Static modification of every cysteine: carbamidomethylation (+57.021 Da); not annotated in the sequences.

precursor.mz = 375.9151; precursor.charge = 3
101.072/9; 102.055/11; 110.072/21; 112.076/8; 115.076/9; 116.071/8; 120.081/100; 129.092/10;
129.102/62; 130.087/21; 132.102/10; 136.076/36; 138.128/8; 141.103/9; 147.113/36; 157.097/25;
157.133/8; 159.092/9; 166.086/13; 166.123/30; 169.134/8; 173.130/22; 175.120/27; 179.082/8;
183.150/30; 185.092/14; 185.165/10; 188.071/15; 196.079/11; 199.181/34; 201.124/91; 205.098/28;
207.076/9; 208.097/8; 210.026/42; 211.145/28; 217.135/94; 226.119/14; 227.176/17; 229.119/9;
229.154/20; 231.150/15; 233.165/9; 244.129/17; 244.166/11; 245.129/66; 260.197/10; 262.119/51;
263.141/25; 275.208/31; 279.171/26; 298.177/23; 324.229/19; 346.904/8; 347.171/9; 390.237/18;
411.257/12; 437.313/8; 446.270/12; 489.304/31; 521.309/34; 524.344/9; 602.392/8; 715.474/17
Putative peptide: SPLILLVDKK - 0.80; SPLLLLVDKK - 0.20
These differ only by I and L, which have the same mass.
Ions assigned, taking the likeliest candidate: 147.113 -> y1 | 275.208 -> y2 | 390.237 -> y3 | 489.304 -> y4 | 602.392 -> y5 | 715.474 -> y6 | 346.904 -> y9+++ | 185.092 -> b2 | 298.177 -> b3 | 411.257 -> b4 | 524.344 -> b5 | 129.102 -> y1-H2O | 130.087 -> y1-NH3 | 157.097 -> a2

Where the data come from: The digestion used trypsin. Recorded with HCD fragmentation (instrument: Q Exactive).